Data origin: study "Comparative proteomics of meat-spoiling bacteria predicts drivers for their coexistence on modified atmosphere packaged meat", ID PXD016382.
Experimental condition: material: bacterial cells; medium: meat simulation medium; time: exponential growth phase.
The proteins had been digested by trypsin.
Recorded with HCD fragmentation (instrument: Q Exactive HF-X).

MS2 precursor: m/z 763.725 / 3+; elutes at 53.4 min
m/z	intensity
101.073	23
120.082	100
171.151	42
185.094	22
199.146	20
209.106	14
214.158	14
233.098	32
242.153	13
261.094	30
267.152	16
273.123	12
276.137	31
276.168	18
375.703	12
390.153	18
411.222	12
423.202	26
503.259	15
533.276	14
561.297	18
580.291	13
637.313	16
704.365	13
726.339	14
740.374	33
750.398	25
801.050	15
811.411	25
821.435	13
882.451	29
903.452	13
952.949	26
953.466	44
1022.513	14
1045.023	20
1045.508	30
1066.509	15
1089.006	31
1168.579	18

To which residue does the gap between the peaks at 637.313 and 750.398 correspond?
The distance between the peaks is 113.085, which fits the residue mass of leucine or isoleucine (L/I), 113.084.

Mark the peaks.
immonium F 120.082, y6 740.374, internal AGF 276.137, y8 882.451, b8 750.398, y7 811.411, immonium Q 101.073, b12(2+) 561.297, y11 1168.579, b7 637.313, b11 1022.513, b2 209.106, b6 580.291, b9 821.435, internal GIA 242.153, b15(2+) 704.365, internal ASN 273.123, b8(2+) 375.703, b9(2+) 411.222

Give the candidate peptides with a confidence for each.
AHASNVGIASNVSQAAAGFLM(+15.99)EK
Estimated confidence: very strong

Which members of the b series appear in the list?
b2, b6, b7, b8, b9, b11, b12 and b15.

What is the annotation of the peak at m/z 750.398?
Peak m/z 750.398 -> b8: the first 8 residues (AHASNVGI), charge 1+.

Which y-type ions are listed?
y6, y7, y8 and y11.

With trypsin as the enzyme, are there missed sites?
There are none.